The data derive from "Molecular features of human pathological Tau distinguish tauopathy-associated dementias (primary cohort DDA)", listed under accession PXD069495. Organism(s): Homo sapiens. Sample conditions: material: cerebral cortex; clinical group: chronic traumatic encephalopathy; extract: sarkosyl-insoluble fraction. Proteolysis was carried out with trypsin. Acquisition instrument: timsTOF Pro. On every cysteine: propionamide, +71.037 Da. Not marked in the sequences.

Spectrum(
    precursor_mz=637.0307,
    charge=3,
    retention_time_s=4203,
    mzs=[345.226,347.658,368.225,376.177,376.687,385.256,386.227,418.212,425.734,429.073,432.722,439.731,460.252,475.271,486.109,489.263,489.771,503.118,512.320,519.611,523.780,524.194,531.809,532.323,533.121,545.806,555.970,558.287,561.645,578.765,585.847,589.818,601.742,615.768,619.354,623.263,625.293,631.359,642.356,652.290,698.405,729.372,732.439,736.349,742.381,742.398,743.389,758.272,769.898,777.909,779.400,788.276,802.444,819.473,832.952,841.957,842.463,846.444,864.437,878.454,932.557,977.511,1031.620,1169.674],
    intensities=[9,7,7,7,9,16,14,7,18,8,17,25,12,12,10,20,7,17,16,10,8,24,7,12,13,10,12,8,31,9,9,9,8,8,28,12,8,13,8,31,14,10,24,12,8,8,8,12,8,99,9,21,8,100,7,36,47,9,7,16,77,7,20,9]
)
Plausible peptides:
- IIKPCN[+0.9840]HVLSLSFPIR, fairly high
Chemical formula: C88H145N23O22S; Intensity explained: 58%; Bonds covered: 11 of 15; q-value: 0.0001; Residues the ladder does not order: N6-H7, P14-R16
Identified fragments:
y3+: 385.256
y4+: 532.323
y5+: 619.354
y6+: 732.439
y7+: 819.473
y8+: 932.557
y9+: 1031.620
y11++: 642.356
y12++: 729.372
y13++: 777.909
y14++: 841.957
b7+: 878.454
b7++: 439.731
b8+: 977.511
b8++: 489.263
b9++: 545.806
y3-NH3+: 368.225
y7-NH3+: 802.444
y14-H2O++: 832.952
prec-NH3+++: 631.359
internal-PCN[+0.9840]H: 524.194
internal-PCN[+0.9840]HV: 623.263
internal-PCN[+0.9840]HVL: 736.349
y14++ 13C: 842.463